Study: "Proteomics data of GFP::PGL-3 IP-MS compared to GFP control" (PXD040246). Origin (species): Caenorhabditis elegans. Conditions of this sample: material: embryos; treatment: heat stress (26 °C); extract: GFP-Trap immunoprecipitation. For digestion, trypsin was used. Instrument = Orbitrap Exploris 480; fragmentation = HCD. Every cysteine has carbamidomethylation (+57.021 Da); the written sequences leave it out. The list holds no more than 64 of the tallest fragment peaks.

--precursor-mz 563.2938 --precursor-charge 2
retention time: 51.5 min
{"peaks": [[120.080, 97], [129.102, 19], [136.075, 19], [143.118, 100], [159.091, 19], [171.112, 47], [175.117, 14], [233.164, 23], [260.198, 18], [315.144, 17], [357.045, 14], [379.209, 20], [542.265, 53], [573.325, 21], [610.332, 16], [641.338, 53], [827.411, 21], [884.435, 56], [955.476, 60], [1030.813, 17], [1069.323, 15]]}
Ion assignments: 175.117 [y1], 379.209 [y3], 542.265 [y4], 641.338 [y5], 827.411 [y6], 884.435 [y7], 955.476 [y8], 171.112 [b2], 143.118 [a2], 315.144 [int(AGW)], 120.080 [immonium F], 136.075 [immonium Y], 159.091 [immonium W]
Call: GIAGWVYGFR
Est. probability: 0.99
PTMs: none | Error: -3.3 ppm | Intensity explained: 80% | Backbone bonds with an ion: 7 of 9 | Protein: Palmitoyltransferase (dhhc-6, G5EFD8) | Taxon: Caenorhabditis elegans | Observed mass: 1124.573 Da | Order taken from the database: G1-I2, G8-F9